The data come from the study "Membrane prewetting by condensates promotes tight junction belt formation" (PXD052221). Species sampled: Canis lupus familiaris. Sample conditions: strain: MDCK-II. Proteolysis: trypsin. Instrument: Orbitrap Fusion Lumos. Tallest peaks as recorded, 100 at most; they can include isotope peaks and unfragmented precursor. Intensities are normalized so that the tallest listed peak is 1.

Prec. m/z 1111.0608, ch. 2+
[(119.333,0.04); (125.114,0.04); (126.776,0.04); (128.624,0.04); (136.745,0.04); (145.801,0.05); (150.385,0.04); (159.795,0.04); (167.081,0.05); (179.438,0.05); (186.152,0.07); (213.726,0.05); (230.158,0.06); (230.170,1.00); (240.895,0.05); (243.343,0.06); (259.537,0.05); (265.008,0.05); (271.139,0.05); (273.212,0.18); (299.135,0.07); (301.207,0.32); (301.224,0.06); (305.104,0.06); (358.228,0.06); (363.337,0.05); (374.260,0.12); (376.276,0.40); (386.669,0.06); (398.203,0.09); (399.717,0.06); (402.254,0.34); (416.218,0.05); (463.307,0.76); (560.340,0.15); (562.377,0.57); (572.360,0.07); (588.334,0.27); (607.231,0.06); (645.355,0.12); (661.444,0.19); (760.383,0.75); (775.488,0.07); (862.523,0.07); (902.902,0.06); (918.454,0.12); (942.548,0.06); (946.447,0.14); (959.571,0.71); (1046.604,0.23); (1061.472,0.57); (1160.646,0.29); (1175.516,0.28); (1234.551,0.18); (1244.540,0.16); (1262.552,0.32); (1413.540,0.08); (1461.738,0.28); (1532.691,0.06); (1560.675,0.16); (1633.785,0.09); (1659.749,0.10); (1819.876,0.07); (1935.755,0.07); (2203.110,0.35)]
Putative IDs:
1) [+229.1629]-ATWGDGEDNSPSNVVSK[+229.1629], probability 0.99
PTMs: a TMT 6/10/11-plex tag on the N-terminus and a TMT 6/10/11-plex tag on K17; Elemental formula: C89[13C]8H151N23[15N]2O34; Error: +0.3 ppm; Share of listed intensity explained: 82%; Bond coverage: 15 of 16; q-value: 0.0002; Observed mass: 2220.107 Da; Order not fixed by the main ion series: G6-E7
Fragment annotation: [(230.170, "whole tag"), (273.212, "a1"), (299.135, "internal-NSP"), (301.207, "b1"), (374.260, "a2"), (376.276, "y1"), (398.203, "internal-PSNV"), (402.254, "b2"), (463.307, "y2"), (560.340, "a3"), (562.377, "y3"), (588.334, "b3"), (645.355, "b4"), (661.444, "y4"), (760.383, "b5"), (775.488, "y5"), (862.523, "y6"), (918.454, "a7"), (942.548, "y7-NH3"), (946.447, "b7"), (959.571, "y7"), (1046.604, "y8"), (1061.472, "b8"), (1160.646, "y9"), (1175.516, "b9"), (1234.551, "a10"), (1244.540, "b10-H2O"), (1262.552, "b10"), (1461.738, "y12"), (1532.691, "a13"), (1560.675, "b13"), (1633.785, "y14"), (1659.749, "b14"), (1819.876, "y15")]